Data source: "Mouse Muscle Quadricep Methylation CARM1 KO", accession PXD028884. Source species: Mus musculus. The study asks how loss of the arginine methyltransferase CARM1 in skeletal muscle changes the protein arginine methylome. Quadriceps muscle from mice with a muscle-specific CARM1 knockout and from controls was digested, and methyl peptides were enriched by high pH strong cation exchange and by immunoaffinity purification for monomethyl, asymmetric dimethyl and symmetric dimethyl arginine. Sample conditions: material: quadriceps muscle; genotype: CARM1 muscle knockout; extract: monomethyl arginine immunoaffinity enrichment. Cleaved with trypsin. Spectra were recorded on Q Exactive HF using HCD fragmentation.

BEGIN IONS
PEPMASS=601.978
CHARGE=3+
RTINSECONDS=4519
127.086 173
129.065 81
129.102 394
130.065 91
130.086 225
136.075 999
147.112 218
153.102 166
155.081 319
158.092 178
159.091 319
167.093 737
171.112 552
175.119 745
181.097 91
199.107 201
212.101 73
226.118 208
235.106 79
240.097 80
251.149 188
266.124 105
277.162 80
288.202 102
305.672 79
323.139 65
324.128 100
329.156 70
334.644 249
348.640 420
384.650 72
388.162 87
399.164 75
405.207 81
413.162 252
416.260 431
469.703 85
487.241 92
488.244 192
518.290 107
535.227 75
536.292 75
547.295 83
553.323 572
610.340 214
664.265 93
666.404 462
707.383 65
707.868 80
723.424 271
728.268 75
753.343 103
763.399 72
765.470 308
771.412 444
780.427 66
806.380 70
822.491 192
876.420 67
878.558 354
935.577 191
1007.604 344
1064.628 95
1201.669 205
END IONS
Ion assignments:
y1-NH3: 158.092
a2: 171.112
y1: 175.119
b2-H2O: 181.097
b2: 199.107
internal PGA: 226.118
y4++: 277.162
y2: 288.202
b7++: 399.164
y3: 416.260
y4-NH3: 536.292
y4: 553.323
y5: 666.404
y6: 765.470
y7: 878.558
y8: 1007.604
y9: 1201.669
Best hit: TPGAM[Oxidation]EH[Carbamidomethyl]ELVLHQLR, probability 70%
Observed mass: 1802.912 Da